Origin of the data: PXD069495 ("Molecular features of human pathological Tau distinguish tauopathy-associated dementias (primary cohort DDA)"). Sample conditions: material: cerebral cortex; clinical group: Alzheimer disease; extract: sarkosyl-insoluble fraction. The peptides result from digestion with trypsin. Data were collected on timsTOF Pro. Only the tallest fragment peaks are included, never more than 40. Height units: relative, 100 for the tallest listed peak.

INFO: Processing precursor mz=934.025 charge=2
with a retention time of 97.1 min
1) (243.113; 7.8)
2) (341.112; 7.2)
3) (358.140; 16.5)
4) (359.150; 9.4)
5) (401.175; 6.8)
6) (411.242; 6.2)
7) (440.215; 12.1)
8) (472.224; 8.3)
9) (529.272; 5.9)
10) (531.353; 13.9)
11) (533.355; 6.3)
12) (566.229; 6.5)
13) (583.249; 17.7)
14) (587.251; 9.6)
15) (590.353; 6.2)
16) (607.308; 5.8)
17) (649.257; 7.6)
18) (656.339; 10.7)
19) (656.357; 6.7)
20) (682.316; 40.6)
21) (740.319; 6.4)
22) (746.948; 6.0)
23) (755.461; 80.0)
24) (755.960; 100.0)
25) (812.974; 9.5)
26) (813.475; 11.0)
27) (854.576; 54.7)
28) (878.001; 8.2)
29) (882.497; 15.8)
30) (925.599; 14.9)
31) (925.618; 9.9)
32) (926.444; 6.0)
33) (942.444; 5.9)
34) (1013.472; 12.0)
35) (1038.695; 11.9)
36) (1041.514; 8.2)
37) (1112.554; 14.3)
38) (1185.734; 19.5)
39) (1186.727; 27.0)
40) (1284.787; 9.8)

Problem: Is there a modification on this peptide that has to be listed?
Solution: Yes, it bears oxidation on M7.

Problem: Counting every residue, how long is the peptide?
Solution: Peptide length = 17 residues.

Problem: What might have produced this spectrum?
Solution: NQDPQVM(ox)LAPLISIALK (99%)

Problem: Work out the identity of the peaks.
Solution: 755.960 y14^2+ M+1, 755.461 y14^2+, 854.576 y8, 682.316 b6, 1186.727 y11 M+1, 1185.734 y11, 583.249 b5, 358.140 b3, 925.599 y9, 531.353 y5, 440.215 int. DPQV, 1013.472 b9, 1038.695 y10, 813.475 y15^2+ M+1, 1284.787 y12, 812.974 y15^2+, 472.224 int. PQVM(ox), 243.113 b2, 341.112 b3-17, 566.229 b5-17, 746.948 y14-17^2+, 942.444 b8

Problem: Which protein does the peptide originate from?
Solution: Phosphoglucomutase-1 (PGM1, P36871), residues 529 to 545.

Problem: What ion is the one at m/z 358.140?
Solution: For m/z 358.140, the assignment is b3: the first 3 residues (NQD), charge 1+.

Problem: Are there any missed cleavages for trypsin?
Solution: Zero missed sites.

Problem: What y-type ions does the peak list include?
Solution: y5, y8, y9, y10, y11, y12, y14 and y15.